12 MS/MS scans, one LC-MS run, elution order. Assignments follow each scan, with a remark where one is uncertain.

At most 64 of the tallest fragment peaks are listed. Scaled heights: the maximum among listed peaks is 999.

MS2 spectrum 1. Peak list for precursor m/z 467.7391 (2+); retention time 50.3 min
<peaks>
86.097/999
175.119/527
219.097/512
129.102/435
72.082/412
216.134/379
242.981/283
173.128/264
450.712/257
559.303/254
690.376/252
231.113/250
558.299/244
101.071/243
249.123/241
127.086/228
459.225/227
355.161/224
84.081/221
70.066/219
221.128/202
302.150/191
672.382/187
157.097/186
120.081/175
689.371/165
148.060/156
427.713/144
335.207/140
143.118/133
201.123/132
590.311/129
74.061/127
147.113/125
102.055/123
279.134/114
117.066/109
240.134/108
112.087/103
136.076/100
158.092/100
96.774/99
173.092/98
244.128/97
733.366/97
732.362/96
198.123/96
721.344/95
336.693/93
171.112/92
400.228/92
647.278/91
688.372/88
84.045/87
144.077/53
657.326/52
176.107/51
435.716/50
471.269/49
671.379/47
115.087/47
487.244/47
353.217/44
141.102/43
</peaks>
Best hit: [Carbamidomethyl]-RMAAC[Carbamidomethyl]LR (confidence 50%); alternatively RM[Carbamidomethyl]AAC[Carbamidomethyl]LR (confidence 5%)
Too few site-determining ions to place the modification firmly.
Measured neutral mass: 933.464 Da
Fragment matches under the best match: [(86.10, "immonium L/I"), (175.12, "y1"), (459.23, "prec-NH3²⁺"), (590.31, "y5"), (112.09, "immonium R-NH3"), (158.09, "y1-NH3"), (244.13, "b4²⁺"), (721.34, "y6"), (647.28, "b5"), (487.24, "b4")]

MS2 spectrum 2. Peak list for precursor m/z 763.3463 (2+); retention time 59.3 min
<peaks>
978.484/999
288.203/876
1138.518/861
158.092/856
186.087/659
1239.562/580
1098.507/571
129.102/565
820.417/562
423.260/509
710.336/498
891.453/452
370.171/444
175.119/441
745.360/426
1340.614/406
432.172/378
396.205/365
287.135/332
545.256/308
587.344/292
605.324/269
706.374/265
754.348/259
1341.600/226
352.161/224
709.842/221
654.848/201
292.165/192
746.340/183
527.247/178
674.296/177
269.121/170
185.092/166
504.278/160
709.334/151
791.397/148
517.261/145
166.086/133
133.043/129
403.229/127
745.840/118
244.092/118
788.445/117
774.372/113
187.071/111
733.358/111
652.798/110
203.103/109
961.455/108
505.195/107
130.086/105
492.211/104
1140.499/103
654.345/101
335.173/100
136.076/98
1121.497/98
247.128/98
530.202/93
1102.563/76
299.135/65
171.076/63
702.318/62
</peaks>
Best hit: [Carbamidomethyl]-GATTC[Carbamidomethyl]SANTTTDIR (confidence 75%)
Measured neutral mass: 1524.678 Da
Fragment matches: [(978.48, "y9"), (288.20, "y2"), (1138.52, "y10"), (158.09, "a2"), (186.09, "b2"), (1239.56, "y11"), (820.42, "y7"), (891.45, "y8"), (370.17, "b4-H2O"), (175.12, "y1"), (1340.61, "y12"), (287.14, "b3"), (605.32, "y5"), (706.37, "y6"), (754.35, "prec-H2O²⁺"), (269.12, "b3-H2O"), (185.09, "internal-TT-H2O"), (504.28, "y4"), (133.04, "immonium C(cam)"), (403.23, "y3"), (203.10, "internal-TT"), (961.46, "y9-NH3"), (1121.50, "y10-NH3"), (530.20, "b5-H2O")]

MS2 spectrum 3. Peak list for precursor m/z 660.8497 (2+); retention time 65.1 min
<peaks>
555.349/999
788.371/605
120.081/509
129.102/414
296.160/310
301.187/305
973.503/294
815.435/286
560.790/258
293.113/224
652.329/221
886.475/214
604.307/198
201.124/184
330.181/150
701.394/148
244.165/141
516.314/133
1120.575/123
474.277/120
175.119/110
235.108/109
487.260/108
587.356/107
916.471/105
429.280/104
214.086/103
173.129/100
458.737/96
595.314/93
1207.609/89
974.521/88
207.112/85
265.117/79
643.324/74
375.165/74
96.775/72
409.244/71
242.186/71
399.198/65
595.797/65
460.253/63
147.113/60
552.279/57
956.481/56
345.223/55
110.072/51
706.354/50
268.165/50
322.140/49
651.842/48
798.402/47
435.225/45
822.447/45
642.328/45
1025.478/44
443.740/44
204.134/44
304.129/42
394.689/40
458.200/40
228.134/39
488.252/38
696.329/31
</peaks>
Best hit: ISFSANNASK[Carbamidomethyl]PK (confidence 75%)
Measured neutral mass: 1319.685 Da
Fragment matches: [(120.08, "immonium F"), (129.10, "y1-H2O"), (973.50, "y9"), (815.44, "y7"), (560.79, "y10²⁺"), (652.33, "prec-NH3²⁺"), (886.48, "y8"), (604.31, "y11²⁺"), (201.12, "b2"), (330.18, "b3-H2O"), (701.39, "y6"), (244.17, "y2"), (516.31, "y4"), (1120.58, "y10"), (235.11, "internal-SF"), (487.26, "y9²⁺"), (587.36, "y5"), (429.28, "y3"), (173.13, "a2"), (1207.61, "y11"), (207.11, "internal-SF-CO"), (595.80, "y11-NH3²⁺"), (147.11, "y1"), (552.28, "y10-NH3²⁺"), (956.48, "y9-NH3"), (322.14, "internal-SFS"), (651.84, "prec-H2O²⁺"), (798.40, "y7-NH3"), (435.23, "b4"), (443.74, "y8²⁺"), (304.13, "internal-SFS-H2O"), (488.25, "b5-H2O")]

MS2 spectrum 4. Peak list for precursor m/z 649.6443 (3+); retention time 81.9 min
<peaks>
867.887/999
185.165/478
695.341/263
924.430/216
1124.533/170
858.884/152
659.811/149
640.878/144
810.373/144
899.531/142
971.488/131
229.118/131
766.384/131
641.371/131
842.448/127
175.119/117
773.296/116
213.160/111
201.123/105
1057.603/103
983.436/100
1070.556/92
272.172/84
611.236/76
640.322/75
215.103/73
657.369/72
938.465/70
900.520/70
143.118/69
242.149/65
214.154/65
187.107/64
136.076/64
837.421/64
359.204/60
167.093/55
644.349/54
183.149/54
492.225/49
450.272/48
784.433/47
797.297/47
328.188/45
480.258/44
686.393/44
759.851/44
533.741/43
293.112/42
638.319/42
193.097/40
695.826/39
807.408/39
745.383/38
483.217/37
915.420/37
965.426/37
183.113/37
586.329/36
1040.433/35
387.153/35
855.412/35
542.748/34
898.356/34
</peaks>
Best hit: VIDTEAH[Carbamidomethyl]GETAAGSQTFR (confidence 70%)
Measured neutral mass: 1945.911 Da
Fragment matches: [(867.89, "y16²⁺"), (185.17, "a2"), (695.34, "y6"), (924.43, "y17²⁺"), (1124.53, "y11"), (858.88, "y16-H2O²⁺"), (659.81, "y12²⁺"), (810.37, "y15²⁺"), (229.12, "internal-ID"), (766.38, "y7"), (175.12, "y1"), (213.16, "b2"), (201.12, "internal-ID-CO"), (938.47, "y9"), (837.42, "y8"), (328.19, "b3"), (759.85, "y14²⁺"), (638.32, "y5"), (915.42, "y17-H2O²⁺")]

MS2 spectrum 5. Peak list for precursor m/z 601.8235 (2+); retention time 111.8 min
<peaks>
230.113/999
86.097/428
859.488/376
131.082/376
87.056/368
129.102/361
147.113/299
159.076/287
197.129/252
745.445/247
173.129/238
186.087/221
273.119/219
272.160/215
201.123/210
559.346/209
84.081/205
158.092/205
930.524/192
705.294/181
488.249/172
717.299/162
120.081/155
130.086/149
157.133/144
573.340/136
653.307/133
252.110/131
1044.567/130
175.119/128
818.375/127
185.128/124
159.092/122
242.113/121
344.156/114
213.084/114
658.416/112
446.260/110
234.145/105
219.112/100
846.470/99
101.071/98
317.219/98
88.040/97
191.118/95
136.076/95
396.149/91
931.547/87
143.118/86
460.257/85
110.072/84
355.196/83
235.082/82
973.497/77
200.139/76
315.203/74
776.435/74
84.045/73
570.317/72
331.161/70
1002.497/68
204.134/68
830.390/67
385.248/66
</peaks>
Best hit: SANANSVLEAVK (confidence 99%)
Elemental formula: C50H87N15O19
Mass error: +1.8 ppm
Measured neutral mass: 1201.632 Da
Fragment matches: [(86.10, "immonium L/I"), (859.49, "y8"), (131.08, "a2"), (87.06, "immonium N"), (129.10, "y1-H2O"), (147.11, "y1"), (159.08, "b2"), (745.45, "y7"), (273.12, "b3"), (559.35, "y5"), (84.08, "immonium K-NH3"), (930.52, "y9"), (130.09, "y1-NH3"), (1044.57, "y10"), (344.16, "b4"), (658.42, "y6"), (446.26, "y4"), (317.22, "y3"), (84.05, "immonium E-H2O")]

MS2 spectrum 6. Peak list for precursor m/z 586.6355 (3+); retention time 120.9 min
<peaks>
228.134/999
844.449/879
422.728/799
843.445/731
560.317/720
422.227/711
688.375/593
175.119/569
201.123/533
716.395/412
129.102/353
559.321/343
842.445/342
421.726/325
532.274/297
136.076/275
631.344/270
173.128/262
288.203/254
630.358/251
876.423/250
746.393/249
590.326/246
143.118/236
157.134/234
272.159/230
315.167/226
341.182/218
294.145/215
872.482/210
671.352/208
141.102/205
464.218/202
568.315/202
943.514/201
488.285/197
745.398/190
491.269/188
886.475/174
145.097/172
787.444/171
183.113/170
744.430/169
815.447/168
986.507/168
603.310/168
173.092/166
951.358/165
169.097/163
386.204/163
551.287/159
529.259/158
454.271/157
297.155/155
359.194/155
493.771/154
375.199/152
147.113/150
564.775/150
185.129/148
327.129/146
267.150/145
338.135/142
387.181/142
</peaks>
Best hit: [Carbamidomethyl]-TYSQHVVANAAALAER (confidence 65%); alternatively TYSQH[Carbamidomethyl]VVANAAALAER (confidence 5%)
Too few site-determining ions to place the modification firmly.
Measured neutral mass: 1756.885 Da
Fragment matches under the best match: [(175.12, "y1"), (559.32, "y5"), (136.08, "immonium Y"), (630.36, "y6"), (294.15, "a2"), (488.29, "y4"), (886.48, "y9"), (815.45, "y8"), (529.26, "b9²⁺"), (375.20, "y3"), (564.78, "b10²⁺"), (387.18, "b6²⁺")]

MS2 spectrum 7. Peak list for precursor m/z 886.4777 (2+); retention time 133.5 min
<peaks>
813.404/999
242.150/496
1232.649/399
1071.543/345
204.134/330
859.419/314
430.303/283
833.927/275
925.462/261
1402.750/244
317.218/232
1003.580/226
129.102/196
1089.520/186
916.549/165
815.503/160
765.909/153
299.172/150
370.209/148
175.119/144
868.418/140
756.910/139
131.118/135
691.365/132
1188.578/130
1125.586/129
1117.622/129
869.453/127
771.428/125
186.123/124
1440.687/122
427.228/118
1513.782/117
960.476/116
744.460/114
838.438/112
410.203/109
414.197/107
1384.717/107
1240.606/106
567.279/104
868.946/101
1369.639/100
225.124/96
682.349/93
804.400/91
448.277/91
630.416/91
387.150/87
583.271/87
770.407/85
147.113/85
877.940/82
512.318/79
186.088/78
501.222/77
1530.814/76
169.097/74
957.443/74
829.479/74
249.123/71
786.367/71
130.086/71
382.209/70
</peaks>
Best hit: unassigned
Measured neutral mass: 1770.941 Da

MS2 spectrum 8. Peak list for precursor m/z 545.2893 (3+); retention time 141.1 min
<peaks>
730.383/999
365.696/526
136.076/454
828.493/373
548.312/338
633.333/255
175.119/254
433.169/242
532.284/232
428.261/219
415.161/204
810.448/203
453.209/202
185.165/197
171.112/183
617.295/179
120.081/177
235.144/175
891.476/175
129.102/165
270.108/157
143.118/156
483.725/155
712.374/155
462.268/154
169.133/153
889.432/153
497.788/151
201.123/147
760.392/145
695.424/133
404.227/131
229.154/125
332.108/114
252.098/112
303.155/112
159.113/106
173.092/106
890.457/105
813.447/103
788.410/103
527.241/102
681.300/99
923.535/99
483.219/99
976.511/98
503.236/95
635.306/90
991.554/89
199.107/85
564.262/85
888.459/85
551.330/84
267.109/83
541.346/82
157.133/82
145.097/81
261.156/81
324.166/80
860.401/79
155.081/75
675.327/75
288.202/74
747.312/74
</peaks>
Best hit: [Carbamidomethyl]-ETYIALGVPTQSAAR (confidence 70%); alternatively E[Carbamidomethyl]TYIALGVPTQSAAR (confidence 5%)
Too few site-determining ions to place the modification firmly.
Measured neutral mass: 1632.846 Da
Fragment matches under the best match: [(730.38, "y7"), (365.70, "y7²⁺"), (136.08, "immonium Y"), (633.33, "y6"), (175.12, "y1"), (433.17, "b3-H2O"), (532.28, "y5"), (617.30, "b5-H2O"), (270.11, "b2-H2O"), (712.37, "y7-H2O"), (404.23, "y4"), (635.31, "b5"), (564.26, "b4")]

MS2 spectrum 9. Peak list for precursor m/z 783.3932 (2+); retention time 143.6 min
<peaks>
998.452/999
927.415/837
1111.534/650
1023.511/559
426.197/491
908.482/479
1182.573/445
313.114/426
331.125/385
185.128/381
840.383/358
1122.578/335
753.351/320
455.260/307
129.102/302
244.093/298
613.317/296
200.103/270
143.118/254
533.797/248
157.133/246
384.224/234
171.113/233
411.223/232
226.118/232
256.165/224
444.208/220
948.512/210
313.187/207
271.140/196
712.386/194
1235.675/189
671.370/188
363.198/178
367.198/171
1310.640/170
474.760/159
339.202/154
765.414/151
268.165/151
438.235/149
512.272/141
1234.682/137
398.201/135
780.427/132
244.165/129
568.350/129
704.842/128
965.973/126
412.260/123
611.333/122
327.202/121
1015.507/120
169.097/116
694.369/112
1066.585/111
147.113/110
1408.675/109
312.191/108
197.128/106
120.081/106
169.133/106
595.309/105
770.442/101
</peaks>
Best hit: ALAQALASSGFADTSR (confidence 90%)
Elemental formula: C66H108N20O24
Mass error: -8.1 ppm
Measured neutral mass: 1564.772 Da
Fragment matches: [(998.45, "y10"), (927.42, "y9"), (1111.53, "y11"), (1182.57, "y12"), (185.13, "b2"), (840.38, "y8"), (753.35, "y7"), (455.26, "b5"), (157.13, "a2"), (384.22, "b4"), (256.17, "b3"), (313.19, "internal-LAQ"), (271.14, "internal-AQA"), (363.20, "y3"), (367.20, "b4-NH3"), (1310.64, "y13"), (438.24, "b5-NH3"), (568.35, "b6"), (120.08, "immonium F")]

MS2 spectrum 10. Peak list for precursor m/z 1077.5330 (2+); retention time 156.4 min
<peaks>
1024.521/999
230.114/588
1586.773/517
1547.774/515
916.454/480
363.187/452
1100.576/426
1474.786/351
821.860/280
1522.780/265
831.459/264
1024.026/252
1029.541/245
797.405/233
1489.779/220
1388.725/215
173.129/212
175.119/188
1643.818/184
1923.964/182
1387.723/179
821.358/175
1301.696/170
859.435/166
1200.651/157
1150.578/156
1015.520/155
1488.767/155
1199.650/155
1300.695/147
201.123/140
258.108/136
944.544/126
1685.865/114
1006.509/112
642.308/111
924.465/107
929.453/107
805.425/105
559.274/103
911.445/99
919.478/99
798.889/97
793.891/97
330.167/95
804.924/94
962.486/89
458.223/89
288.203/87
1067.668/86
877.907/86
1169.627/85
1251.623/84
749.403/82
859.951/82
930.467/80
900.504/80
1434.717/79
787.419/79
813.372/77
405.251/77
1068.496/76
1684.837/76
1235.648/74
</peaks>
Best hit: MVGEWTASC[Carbamidomethyl]SFRGLLGNIR (confidence 20%); alternatively GEEPPPLPGHVLTQDLDQPGG isolated at M+1 (confidence 10%)
More than one peptide fits the precursor and some of the fragments.
Measured neutral mass: 2153.051 Da
Fragment matches under the best match: [(175.12, "y1"), (1923.96, "y17"), (962.49, "y17²⁺"), (288.20, "y2")]

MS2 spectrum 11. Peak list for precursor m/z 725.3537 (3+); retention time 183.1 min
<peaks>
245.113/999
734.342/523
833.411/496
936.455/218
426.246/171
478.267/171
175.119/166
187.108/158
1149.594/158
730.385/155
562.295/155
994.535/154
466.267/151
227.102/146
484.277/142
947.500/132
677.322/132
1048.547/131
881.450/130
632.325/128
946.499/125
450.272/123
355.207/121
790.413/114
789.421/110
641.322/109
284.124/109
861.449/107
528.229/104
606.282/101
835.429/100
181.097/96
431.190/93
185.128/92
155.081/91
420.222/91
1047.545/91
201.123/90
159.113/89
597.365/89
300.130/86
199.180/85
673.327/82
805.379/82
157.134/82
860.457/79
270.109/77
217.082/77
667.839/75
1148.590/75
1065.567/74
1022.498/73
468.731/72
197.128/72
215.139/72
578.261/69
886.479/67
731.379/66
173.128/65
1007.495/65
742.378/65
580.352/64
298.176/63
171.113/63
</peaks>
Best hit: ALNHLSSTGLADTAFFGPEPE (confidence 90%)
Elemental formula: C97H144N24O33
Mass error: +3.0 ppm
Measured neutral mass: 2173.039 Da
Fragment matches: [(245.11, "y2"), (994.54, "b10"), (227.10, "y2-H2O"), (1048.55, "b11-NH3"), (881.45, "b9"), (632.33, "b13-H2O²⁺"), (641.32, "b13²⁺"), (284.12, "internal-GPE"), (528.23, "y5"), (431.19, "internal-FGPE"), (185.13, "b2"), (157.13, "a2"), (667.84, "b14-H2O²⁺"), (1065.57, "b11")]

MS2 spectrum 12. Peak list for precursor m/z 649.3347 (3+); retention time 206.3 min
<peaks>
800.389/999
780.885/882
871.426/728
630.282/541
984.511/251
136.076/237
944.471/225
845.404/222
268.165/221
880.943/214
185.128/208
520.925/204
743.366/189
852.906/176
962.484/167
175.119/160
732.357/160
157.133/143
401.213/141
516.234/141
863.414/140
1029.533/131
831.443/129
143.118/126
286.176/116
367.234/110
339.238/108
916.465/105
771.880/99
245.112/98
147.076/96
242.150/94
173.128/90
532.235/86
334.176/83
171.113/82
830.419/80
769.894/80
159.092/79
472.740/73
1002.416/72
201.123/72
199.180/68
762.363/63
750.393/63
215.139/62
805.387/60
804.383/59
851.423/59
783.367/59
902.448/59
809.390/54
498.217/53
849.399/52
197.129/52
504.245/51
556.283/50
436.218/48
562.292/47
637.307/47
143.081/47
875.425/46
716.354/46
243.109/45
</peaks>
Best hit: LGYIDAETVIAGLNDRPE (confidence 99%)
Elemental formula: C85H136N22O30
Mass error: +1.5 ppm
Measured neutral mass: 1944.982 Da
Fragment matches: [(800.39, "y7"), (871.43, "y8"), (630.28, "y5"), (984.51, "y9"), (136.08, "immonium Y"), (944.47, "b9-H2O"), (845.40, "b8-H2O"), (185.13, "internal-IA"), (743.37, "y6"), (962.48, "b9"), (157.13, "internal-IA-CO"), (401.21, "y3"), (516.23, "y4"), (863.41, "b8"), (143.12, "a2"), (245.11, "y2"), (242.15, "internal-IAG"), (173.13, "internal-TV-CO"), (334.18, "b3"), (171.11, "b2"), (201.12, "internal-TV"), (762.36, "b7"), (783.37, "y7-NH3"), (436.22, "y8²⁺"), (562.29, "b5")]

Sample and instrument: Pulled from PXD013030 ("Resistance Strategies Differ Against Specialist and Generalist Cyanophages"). The sample: organism: Synechococcus; treatment: cyanophage infection. Proteins were proteolysed with trypsin. Note that the data were acquired on Q Exactive with HCD fragmentation.